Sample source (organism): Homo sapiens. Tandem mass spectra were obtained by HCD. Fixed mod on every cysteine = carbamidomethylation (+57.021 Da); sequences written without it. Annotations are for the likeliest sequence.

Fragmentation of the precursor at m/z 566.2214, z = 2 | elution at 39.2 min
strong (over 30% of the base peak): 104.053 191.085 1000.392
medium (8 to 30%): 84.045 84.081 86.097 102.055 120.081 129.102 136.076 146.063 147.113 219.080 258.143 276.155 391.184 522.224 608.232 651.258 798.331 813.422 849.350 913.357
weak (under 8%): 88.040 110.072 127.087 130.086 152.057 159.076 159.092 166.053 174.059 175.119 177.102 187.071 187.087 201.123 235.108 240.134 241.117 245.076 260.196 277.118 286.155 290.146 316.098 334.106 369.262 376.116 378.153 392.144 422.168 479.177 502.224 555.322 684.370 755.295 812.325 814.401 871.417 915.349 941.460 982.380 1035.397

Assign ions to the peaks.
147.113  y1
276.155  y2
391.184  y3
522.224  y4
651.258  y5
798.331  y6
913.357  y7
1000.392  y8
219.080  b2
334.106  b3
129.102  y1-H2O
130.086  y1-NH3
258.143  y2-H2O
982.380  y8-H2O
316.098  b3-H2O
191.085  a2
245.076  internal DE
277.118  internal FE
376.116  internal EMD
392.144  internal DFE
479.177  internal SDFE
84.045  immonium E-H2O
84.081  immonium K-NH3
88.040  immonium D
102.055  immonium E
104.053  immonium M
120.081  immonium F

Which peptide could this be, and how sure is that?
* MSDFEMDEK, very strong, 99%
Probably mixed in: RLVGEEEAGFGECDK/3 at m/z 565.93, with b3 369.262, y3 422.168, b5 555.322, y5 608.232, b6 684.370, y7 812.325